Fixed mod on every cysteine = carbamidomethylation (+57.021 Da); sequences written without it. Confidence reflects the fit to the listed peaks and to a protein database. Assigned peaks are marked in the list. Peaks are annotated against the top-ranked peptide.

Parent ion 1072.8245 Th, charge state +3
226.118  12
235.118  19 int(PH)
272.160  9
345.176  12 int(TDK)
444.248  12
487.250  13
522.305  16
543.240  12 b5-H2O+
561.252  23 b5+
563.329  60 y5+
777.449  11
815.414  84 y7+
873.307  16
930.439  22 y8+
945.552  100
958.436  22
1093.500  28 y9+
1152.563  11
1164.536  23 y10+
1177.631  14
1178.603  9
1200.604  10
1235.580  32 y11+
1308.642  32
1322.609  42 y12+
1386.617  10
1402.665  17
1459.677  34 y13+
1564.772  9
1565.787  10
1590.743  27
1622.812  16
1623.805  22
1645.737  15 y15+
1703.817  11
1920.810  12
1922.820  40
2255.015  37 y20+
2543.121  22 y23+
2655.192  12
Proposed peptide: TTDKDLSNSPHVFEGEHSAAYDHDAFLGR
Confidence: 0.90
Runners-up: none found
Modified residues: none
Molecular formula: C139H202N40O49
Calculated monoisotopic mass: 3215.4544 Da
Mass error: -0.9 ppm
Matched intensity: 50%
Bond coverage: 12 of 28
Protein match: Reticulocalbin-3 (G4V611)
Residues: 29-57
Neutral mass: 3215.452 Da
Stretches of unproven order: T1-D5, S7-S9, P10-E14, G15-E16, H23-D24, A25-R29

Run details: Organism(s): Schistosoma mansoni. Experimental condition: material: male head; time: adult, 45 days after mouse infection; sex: male. Peptides were produced with trypsin as the protease.